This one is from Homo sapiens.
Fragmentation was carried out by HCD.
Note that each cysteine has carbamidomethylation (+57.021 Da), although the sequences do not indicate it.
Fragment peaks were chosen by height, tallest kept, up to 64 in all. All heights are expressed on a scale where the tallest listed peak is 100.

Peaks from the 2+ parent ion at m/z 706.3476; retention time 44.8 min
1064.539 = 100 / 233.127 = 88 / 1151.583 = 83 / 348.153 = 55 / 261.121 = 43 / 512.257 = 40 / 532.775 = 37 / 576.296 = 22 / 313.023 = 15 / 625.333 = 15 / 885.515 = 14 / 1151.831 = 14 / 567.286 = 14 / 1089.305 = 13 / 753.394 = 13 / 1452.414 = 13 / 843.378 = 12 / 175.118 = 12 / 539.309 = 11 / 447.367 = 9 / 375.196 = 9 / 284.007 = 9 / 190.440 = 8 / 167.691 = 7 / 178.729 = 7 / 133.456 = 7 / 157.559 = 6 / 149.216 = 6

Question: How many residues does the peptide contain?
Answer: Peptide length = 12 residues.

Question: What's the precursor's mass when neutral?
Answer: 1410.681 Da, obtained as 2 × (m/z − 1.00728).

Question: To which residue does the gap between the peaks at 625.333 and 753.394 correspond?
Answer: It works out to 128.061, which fits glutamine (Q) (residue mass 128.059).

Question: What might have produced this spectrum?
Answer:
- PYSPDVQIHAER (firm)

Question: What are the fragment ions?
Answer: {"175.118": "y1", "375.196": "y3", "512.257": "y4", "625.333": "y5", "753.394": "y6", "1064.539": "y9", "532.775": "y9^2", "1151.583": "y10", "576.296": "y10^2", "261.121": "b2", "348.153": "b3", "567.286": "y10-H2O^2", "233.127": "a2"}

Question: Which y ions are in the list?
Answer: y1, y3, y4, y5, y6, y9 and y10.

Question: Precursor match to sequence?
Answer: The calculated m/z equals 706.3519; accordingly, the error equals -6.0 ppm.